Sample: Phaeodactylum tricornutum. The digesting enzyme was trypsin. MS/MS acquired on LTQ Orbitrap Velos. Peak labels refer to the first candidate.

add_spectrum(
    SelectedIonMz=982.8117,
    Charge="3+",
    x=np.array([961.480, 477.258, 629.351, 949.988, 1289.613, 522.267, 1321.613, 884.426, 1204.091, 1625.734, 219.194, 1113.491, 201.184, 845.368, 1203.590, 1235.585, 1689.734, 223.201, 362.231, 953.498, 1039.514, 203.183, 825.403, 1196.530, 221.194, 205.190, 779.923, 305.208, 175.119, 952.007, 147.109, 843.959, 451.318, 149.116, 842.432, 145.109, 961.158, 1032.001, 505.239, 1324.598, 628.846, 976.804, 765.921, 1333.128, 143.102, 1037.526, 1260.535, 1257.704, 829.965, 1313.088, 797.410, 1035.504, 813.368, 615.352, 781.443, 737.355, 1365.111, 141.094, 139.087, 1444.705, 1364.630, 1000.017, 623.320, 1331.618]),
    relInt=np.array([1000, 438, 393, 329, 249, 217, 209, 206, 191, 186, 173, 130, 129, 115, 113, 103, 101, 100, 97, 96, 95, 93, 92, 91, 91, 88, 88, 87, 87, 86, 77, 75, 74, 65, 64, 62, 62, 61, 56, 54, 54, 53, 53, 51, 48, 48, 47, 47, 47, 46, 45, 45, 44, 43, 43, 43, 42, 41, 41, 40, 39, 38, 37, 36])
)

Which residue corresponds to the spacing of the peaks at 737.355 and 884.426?
The match is phenylalanine (F): gap 147.071, residue mass 147.068.

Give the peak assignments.
- 175.119: y1
- 522.267: y4
- 623.320: y5
- 737.355: y6
- 884.426: y7
- 1113.491: y10
- 1260.535: y11
- 1689.734: y15
- 845.368: y15 2+
- 1235.585: y20 2+
- 362.231: b1
- 477.258: b2
- 825.403: b6
- 1257.704: b7
- 629.351: b7 2+
- 779.923: b10 2+
- 843.959: b11 2+
- 1032.001: b15 2+
- 505.239: y4-NH3
- 1196.530: y11-CH4SO
- 1625.734: y15-CH4SO
- 813.368: y15-CH4SO 2+
- 1203.590: y20-CH4SO 2+
- 1204.091: b18-H2O 2+
- 797.410: a6
- 961.480: precursor-CH4SO 3+
- 976.804: precursor-H2O 3+

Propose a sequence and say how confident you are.
[iTRAQ8plex]-GN[Deamidated]GGSFK[iTRAQ8plex]PGFQM[Oxidation]GGDFNTPSYR
How sure: secure

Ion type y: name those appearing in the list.
y1, y4, y5, y6, y7, y10, y11, y15 and y20.

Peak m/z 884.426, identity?
The ion at m/z 884.426 is y7, corresponding to the last 7 residues (FNTPSYR), charge 1+.

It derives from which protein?
Oxygen-evolving enhancer protein 1 (PsbO, Q84XB9), residues 190 to 211 (not unique: other genes encoding it, 1).

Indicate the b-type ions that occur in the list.
b1, b2, b6, b7, b10, b11 and b15.